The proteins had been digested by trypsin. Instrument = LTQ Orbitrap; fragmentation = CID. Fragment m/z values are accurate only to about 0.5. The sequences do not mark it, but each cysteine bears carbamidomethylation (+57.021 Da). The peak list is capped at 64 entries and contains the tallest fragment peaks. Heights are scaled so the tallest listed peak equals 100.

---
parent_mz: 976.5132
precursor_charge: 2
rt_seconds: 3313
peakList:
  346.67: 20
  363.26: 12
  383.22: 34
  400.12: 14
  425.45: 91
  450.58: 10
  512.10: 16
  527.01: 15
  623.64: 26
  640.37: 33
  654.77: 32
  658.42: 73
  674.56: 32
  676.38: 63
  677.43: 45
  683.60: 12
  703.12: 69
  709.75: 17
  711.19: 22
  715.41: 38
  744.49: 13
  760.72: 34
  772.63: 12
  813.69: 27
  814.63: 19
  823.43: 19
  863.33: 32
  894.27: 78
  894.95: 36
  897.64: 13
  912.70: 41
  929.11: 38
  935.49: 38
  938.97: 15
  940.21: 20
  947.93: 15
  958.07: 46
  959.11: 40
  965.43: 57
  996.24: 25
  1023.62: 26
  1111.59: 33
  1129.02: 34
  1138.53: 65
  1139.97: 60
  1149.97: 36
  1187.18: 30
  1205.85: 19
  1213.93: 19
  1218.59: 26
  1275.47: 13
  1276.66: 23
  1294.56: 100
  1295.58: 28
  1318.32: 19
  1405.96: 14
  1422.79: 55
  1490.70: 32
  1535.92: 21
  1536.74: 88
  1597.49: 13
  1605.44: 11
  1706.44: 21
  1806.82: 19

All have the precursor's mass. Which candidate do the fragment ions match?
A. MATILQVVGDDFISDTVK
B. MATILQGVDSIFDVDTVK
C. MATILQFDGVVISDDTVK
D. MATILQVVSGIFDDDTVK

Candidate B, MATILQGVDSIFDVDTVK.

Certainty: 99%
Peak assignments: [(1294.56, "y12"), (658.42, "b6"), (1138.53, "y10"), (676.38, "y6"), (1422.79, "y13"), (715.41, "b7"), (640.37, "b6-18"), (1111.59, "b11-18"), (1490.70, "b14"), (1295.58, "y12 isotope"), (1023.62, "y9"), (1276.66, "b12"), (1535.92, "y14"), (823.43, "y7"), (512.10, "y9^2 or b5-18")]